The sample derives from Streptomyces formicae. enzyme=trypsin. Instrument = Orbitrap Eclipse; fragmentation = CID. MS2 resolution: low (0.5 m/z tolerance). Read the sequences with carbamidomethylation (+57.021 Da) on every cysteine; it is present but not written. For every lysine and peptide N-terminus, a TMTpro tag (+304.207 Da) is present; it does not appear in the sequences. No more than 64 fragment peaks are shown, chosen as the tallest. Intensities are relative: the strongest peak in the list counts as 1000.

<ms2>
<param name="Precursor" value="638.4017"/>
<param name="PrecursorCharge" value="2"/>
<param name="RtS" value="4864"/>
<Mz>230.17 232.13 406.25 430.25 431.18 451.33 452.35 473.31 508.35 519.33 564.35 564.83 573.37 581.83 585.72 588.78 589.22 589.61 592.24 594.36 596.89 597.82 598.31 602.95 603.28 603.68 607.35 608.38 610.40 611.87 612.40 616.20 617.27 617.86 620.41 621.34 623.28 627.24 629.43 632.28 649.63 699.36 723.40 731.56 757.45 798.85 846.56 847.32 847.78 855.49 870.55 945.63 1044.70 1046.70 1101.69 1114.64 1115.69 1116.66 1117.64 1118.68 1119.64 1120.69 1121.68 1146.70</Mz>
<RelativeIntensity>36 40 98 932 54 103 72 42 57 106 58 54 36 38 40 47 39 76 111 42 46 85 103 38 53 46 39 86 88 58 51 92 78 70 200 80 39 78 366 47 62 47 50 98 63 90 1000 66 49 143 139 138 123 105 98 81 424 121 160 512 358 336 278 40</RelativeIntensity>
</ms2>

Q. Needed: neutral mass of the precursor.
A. By the relation M = (m/z − 1.00728) × 2, M is 1274.789 Da.

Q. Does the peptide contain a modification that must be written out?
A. No modifications to list.

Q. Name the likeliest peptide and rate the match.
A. TLLVDVVGR
Reliability: secure, 99%

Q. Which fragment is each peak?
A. {"232.13": "y2", "406.25": "b1", "430.25": "y4", "431.18": "y4 iso1", "519.33": "b2", "629.43": "p-H2O^2", "731.56": "b4", "757.45": "y7", "846.56": "b5", "870.55": "y8", "945.63": "b6", "1044.70": "b7", "1101.69": "b8"}